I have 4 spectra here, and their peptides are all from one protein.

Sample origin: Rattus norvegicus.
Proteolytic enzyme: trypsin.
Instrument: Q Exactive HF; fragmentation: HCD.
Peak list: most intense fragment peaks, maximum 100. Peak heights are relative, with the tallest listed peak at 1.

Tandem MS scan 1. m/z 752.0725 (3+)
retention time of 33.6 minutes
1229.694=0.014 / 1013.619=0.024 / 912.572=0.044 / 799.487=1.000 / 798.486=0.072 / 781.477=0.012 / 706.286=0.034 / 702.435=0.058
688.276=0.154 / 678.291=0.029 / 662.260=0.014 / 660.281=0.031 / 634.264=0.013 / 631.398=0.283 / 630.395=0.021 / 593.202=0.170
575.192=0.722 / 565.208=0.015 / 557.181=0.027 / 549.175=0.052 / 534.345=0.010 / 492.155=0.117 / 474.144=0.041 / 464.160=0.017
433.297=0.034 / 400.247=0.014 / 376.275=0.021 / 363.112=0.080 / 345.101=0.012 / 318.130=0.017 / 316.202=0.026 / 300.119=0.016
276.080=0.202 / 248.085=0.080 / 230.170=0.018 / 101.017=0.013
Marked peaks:
m/z 799.487: y6
m/z 631.398: y4
m/z 702.435: y5
m/z 912.572: y7
m/z 433.297: y2
m/z 316.202: y4²⁺
m/z 1013.619: y8
m/z 376.275: y1
m/z 230.170: tag ion
m/z 318.130: int SET
m/z 300.119: int SET-H2O
m/z 1229.694: y10
m/z 400.247: y6²⁺
m/z 781.477: y6-H2O
m/z 534.345: y3
Suggested sequence: [TMT6plex]-AQAAFC[Carbamidomethyl]FSETIPAPTGK[TMT6plex] [99%]

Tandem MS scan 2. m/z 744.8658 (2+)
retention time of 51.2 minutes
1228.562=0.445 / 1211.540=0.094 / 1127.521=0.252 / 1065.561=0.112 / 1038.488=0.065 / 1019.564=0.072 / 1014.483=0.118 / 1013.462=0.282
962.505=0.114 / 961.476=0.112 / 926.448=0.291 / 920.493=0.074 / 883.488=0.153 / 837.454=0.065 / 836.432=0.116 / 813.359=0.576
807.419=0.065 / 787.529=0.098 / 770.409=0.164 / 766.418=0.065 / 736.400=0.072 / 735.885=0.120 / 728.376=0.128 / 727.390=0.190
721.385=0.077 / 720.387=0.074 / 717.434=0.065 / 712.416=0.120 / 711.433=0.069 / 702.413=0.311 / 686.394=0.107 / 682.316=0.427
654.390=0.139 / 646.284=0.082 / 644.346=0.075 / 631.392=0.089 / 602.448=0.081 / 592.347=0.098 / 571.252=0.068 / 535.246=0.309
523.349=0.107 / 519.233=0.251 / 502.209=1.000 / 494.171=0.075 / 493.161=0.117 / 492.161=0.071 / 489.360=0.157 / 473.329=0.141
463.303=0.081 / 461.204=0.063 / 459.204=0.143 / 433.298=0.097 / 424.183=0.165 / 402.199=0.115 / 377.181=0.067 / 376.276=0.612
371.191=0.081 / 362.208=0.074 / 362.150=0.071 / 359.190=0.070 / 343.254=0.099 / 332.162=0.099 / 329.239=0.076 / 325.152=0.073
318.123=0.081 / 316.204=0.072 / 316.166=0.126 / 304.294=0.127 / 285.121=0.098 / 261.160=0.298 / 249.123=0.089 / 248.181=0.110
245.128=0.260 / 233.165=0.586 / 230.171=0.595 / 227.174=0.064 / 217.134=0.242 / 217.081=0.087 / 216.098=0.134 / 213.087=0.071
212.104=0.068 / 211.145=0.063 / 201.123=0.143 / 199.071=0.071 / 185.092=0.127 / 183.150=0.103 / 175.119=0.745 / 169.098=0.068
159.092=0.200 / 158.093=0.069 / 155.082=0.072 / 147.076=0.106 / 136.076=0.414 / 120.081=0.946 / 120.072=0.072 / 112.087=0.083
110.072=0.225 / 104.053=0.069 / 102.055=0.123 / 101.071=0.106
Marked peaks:
m/z 120.081: imm(F)
m/z 175.119: y1
m/z 233.165: a2
m/z 813.359: y7
m/z 1228.562: y11
m/z 682.316: y6
m/z 535.246: y5
m/z 261.160: b2
m/z 926.448: y8
m/z 1013.462: y9
m/z 1127.521: y10
m/z 332.162: int SLM
m/z 1211.540: y11-NH3
m/z 112.087: imm(R-NH3)
m/z 362.208: b3
m/z 104.053: imm(M)
m/z 158.093: y1-NH3
m/z 377.181: y3
m/z 807.419: b7
m/z 461.204: y4-NH3
Suggested sequence: IFTNSLMFGTSDR [99%]

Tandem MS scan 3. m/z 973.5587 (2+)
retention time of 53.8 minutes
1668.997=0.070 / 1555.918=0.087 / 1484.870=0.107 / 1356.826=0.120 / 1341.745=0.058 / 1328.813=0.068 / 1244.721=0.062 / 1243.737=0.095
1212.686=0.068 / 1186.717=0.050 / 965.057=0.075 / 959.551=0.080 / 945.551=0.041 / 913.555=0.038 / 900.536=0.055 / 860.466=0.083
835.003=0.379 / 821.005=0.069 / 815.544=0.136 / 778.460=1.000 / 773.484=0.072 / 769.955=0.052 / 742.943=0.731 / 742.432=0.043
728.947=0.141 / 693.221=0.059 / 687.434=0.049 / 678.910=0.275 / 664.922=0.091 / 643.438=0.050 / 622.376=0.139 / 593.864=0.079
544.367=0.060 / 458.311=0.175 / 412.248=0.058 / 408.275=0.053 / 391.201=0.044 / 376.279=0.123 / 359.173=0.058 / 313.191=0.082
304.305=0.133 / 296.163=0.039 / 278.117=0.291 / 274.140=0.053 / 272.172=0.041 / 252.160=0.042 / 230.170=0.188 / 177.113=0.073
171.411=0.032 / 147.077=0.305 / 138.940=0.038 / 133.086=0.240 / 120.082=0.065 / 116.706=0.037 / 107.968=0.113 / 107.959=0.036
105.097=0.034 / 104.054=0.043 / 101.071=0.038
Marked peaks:
m/z 778.460: b10²⁺
m/z 742.943: b9²⁺
m/z 835.003: b11²⁺
m/z 147.077: y1
m/z 278.117: y2
m/z 678.910: b8²⁺
m/z 230.170: tag ion
m/z 622.376: b7²⁺
m/z 815.544: b3
m/z 1356.826: b8
m/z 1484.870: b9
m/z 1243.737: b7
m/z 1555.918: b10
m/z 313.191: int IQA
m/z 593.864: b6²⁺
m/z 965.057: p-NH3²⁺
m/z 1668.997: b11
m/z 900.536: b12²⁺
m/z 769.955: b10-NH3²⁺
m/z 1186.717: b6
m/z 391.201: y3
m/z 104.054: imm(M)
m/z 101.071: imm(Q)
Suggested sequence: [TMT6plex]-LK[TMT6plex]DLEEGIQALMQ [99%]

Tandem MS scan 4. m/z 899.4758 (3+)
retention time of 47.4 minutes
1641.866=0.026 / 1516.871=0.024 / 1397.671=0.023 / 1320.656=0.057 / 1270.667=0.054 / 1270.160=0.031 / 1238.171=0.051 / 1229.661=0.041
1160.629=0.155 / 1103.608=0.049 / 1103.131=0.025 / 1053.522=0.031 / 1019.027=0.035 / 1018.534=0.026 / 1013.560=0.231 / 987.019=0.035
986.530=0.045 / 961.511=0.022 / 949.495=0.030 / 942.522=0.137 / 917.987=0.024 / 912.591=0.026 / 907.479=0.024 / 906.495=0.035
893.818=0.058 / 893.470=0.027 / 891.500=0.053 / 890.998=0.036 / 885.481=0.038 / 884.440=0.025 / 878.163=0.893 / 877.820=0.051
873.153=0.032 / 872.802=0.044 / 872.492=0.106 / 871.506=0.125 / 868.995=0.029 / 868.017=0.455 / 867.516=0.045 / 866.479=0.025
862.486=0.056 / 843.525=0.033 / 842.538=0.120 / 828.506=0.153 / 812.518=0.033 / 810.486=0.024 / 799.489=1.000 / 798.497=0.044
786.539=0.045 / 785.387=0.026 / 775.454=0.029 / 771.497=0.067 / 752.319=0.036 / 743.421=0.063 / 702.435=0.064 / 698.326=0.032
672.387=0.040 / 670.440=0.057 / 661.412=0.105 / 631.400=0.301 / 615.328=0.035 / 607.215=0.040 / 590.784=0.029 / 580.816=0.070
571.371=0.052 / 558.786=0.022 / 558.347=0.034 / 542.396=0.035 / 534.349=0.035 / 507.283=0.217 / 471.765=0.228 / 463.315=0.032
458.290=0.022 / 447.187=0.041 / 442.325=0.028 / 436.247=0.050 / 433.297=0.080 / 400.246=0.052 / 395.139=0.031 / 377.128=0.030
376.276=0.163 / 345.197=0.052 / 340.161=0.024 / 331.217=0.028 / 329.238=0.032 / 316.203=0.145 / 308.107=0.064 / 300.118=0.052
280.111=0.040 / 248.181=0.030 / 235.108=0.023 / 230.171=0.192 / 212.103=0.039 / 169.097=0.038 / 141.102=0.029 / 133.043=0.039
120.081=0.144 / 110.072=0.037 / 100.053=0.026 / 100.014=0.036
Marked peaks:
m/z 799.489: y6
m/z 631.400: y4
m/z 1013.560: b8
m/z 230.171: tag ion
m/z 376.276: y1
m/z 1160.629: b9
m/z 316.203: y4²⁺
m/z 120.081: imm(F)
m/z 942.522: b7
m/z 433.297: y2
m/z 702.435: y5
m/z 743.421: b5
m/z 1320.656: b10
m/z 400.246: y6²⁺
m/z 672.387: b4
m/z 133.043: imm(C(cam))
m/z 534.349: y3
m/z 558.347: b3
m/z 395.139: int C[Carbamidomethyl]FS
m/z 377.128: int C[Carbamidomethyl]FS-H2O
m/z 893.470: p-H2O³⁺
Suggested sequence: [TMT6plex]-SIQNAQAAFC[Carbamidomethyl]FSETIPAPTGK[TMT6plex] [99%]

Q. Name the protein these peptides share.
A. Somatotropin (Gh1, P01244).

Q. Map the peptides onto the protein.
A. SIQNAQAAFCFSETIPAPTGK (69-89), AQAAFCFSETIPAPTGK (73-89), IFTNSLMFGTSDR (121-133), LKDLEEGIQALMQ (138-150).

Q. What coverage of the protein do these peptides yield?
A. Of the 216 residues in the protein, the peptides cover 47, or 22%.